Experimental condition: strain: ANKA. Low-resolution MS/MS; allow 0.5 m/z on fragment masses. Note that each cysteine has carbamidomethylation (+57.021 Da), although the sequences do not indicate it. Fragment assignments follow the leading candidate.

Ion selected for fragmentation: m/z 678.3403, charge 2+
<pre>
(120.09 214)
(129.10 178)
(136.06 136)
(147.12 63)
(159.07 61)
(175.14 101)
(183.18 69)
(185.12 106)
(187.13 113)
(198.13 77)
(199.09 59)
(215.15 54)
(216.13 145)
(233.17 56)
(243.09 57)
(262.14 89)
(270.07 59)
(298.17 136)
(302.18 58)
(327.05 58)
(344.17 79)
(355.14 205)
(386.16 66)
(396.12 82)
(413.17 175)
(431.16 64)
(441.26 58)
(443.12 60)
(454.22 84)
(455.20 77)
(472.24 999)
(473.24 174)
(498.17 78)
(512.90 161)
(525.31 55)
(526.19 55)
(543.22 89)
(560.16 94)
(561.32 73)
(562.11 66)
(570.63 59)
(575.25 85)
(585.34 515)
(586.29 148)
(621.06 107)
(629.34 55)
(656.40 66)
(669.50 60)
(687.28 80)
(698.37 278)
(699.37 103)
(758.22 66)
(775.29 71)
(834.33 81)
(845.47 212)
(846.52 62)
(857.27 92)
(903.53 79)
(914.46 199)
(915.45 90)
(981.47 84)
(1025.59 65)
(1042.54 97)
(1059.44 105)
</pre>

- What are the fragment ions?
  472.24: y4
585.34: y5
698.37: y6
120.09: imm F
845.47: y7
914.46: y8-H3PO4
413.17: b4-H3PO4
473.24: y4 isotope
586.29: y5 isotope
216.13: b2
699.37: y6 isotope
175.14: y1
1042.54: y9-H3PO4
560.16: b5-H3PO4
915.45: y8-H3PO4 isotope
262.14: y2
981.47: b8
454.22: y4-H2O
344.17: b3
198.13: b2-H2O
846.52: y7 isotope
669.50: precursor-H2O²⁺
327.05: b3-NH3

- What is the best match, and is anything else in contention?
  TNQS[Phospho]FILPLSR
Estimated confidence: 0.99

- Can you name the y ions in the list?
  y1, y2, y4, y5, y6 and y7.

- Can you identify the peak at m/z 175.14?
  m/z 175.14 is identified as y1, representing the last residue (R), charge 1+.